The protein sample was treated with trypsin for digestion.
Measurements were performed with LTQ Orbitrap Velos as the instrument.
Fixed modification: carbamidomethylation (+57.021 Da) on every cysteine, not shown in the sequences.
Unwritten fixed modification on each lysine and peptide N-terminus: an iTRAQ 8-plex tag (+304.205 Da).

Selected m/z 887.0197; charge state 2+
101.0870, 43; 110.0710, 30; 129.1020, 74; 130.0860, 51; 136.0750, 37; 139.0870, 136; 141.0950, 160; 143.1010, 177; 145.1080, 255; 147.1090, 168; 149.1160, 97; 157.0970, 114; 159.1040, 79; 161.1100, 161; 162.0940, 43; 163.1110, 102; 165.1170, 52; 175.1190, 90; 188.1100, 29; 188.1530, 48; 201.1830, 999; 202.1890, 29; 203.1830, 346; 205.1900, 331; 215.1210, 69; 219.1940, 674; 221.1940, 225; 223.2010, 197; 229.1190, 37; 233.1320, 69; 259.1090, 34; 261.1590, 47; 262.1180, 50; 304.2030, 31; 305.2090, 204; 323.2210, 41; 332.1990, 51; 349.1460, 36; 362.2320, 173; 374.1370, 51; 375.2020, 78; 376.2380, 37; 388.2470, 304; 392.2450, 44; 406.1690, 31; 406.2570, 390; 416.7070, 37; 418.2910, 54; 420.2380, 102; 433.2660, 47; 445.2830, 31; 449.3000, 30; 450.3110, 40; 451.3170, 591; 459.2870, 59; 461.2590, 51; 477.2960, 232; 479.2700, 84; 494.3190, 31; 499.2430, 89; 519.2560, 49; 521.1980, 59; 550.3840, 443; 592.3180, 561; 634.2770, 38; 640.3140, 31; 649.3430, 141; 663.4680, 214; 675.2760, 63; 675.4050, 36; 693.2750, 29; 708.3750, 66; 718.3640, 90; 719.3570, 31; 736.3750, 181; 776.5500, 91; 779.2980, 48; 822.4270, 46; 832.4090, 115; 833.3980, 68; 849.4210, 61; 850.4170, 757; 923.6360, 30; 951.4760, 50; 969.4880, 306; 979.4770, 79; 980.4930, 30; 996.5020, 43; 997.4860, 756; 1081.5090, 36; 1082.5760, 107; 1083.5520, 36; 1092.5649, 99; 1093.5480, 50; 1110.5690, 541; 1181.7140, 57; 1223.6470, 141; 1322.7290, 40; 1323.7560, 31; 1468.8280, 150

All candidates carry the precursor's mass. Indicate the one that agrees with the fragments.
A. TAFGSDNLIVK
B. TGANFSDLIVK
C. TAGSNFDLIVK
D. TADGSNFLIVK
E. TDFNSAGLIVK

TADGSNFLIVK, option D. The b and y ions that match come to 10 for A, 9 for B, 10 for C, 15 for D and 9 for E.

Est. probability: 99%
Matched peaks: y_1 = 451.3170 | y_2 = 550.3840 | y_3 = 663.4680 | y_4 = 776.5500 | y_8 = 1181.7140 | b_1 = 406.2570 | b_2 = 477.2960 | b_3 = 592.3180 | b_4 = 649.3430 | b_5 = 736.3750 | b_6 = 850.4170 | b_7 = 997.4860 | b_8 = 1110.5690 | b_9 = 1223.6470 | b_10 = 1322.7290 | b_2-H2O = 459.2870 | b_5-H2O = 718.3640 | b_6-H2O = 832.4090 | b_6-NH3 = 833.3980 | b_7-H2O = 979.4770 | b_8-H2O = 1092.5649 | b_8-NH3 = 1093.5480 | a_2 = 449.3000 | a_5 = 708.3750 | a_6 = 822.4270 | a_7 = 969.4880 | a_8 = 1082.5760 | int FL = 261.1590 | int NF = 262.1180 | int NFL = 375.2020 | int GSNF = 406.1690 | intact tag = 305.2090